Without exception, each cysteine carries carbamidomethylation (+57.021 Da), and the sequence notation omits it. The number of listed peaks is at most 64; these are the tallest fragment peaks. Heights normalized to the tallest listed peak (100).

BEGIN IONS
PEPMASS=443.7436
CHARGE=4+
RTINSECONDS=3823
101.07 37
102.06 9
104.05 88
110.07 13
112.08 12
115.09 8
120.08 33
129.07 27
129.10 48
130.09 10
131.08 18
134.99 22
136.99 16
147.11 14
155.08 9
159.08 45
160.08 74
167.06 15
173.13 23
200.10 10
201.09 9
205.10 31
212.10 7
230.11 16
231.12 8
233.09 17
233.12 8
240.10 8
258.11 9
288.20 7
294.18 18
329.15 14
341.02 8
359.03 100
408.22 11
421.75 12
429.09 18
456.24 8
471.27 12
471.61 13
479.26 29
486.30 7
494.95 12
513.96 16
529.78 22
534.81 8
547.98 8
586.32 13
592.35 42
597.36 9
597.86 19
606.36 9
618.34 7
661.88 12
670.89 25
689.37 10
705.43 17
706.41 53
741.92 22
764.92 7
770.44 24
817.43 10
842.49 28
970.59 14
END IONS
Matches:
1) MTGAAEQIKHILANFK (99%)
Calculated mass: 1770.9451 Da
Matched intensity: 66%
Neutral mass: 1770.945 Da
Residues whose order the peaks leave open: M1-T2, Q7-I8
Assignments: 147.11 y1 +K; 294.18 y2 +F; 408.22 y3 +N; 479.26 y4 +A; 592.35 y5 +L; 705.43 y6 +I; 842.49 y7 +H; 421.75 y7(2+); 970.59 y8 +K; 606.36 y10(2+) +QI; 670.89 y11(2+) +E; 706.41 y12(2+) +A; 471.27 y12(3+); 741.92 y13(2+) +A; 494.95 y13(3+); 770.44 y14(2+) +G; 513.96 y14(3+); 233.09 b2 +MT; 129.10 y1-18; 130.09 y1-17; 597.86 y10-17(2+); 661.88 y11-18(2+); 205.10 a2; 129.07 int(GA); 131.08 int(TG-28); 159.08 int(TG); 200.10 int(GAA); 201.09 int(AE); 212.10 int(TGA-18); 230.11 int(TGA); 240.10 int(EQ-18); 258.11 int(EQ); 329.15 int(AEQ); 101.07 immonium Q; 102.06 immonium E; 104.05 immonium M; 110.07 immonium H; 120.08 immonium F; 471.61 y12(3+) isotope

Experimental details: Species: Homo sapiens. Recorded for this sample: run type: fraction series; material: ureter tissue; clinical group: healthy; extract: whole tissue protein extract, OFFGel isoelectric focusing prefractionation, tryptic digest; method: Q Exactive, 120 min reversed-phase gradient, DDA; fraction: OFFGel fraction 3. Fragmentation type: HCD.